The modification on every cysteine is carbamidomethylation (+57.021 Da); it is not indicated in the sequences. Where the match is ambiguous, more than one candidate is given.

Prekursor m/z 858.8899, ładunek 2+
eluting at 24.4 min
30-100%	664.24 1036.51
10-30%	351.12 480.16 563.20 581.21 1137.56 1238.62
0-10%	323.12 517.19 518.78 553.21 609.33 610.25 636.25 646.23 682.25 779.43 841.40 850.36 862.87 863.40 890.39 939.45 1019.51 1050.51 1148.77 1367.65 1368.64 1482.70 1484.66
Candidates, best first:
1. AYDETTPCGLGEYLK (99%)
Cleavages seen: 8 of 14
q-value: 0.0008
Fragment matches: 609.33 y5, 779.43 y7, 850.36 prec-NH3^2+, 939.45 y8, 1036.51 y9, 1137.56 y10, 1238.62 y11, 1367.65 y12, 1482.70 y13

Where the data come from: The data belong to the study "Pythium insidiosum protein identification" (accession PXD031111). The sample material stems from Pythium sp. PV So7. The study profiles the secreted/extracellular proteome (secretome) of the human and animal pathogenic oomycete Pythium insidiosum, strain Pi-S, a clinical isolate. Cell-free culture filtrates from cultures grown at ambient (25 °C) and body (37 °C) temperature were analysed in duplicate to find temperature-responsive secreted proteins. Cell-free culture filtrate from Sabouraud dextrose broth cultures (7 days), concentrated, separated by SDS-PAGE, gel lanes cut and in-gel trypsin digested; nano-LC C18 (45 min gradient), micrOTOF-Q II data-dependent MS/MS; Mascot search against the Pi-S genome. Sample conditions: strain: Pi-S; material: cell-free culture filtrate; medium: Sabouraud dextrose broth; time: 7 days; treatment: 37 °C (body temperature). Peptides were generated by digestion with trypsin. Instrument for these spectra: Bruker Daltonics micrOTOF series.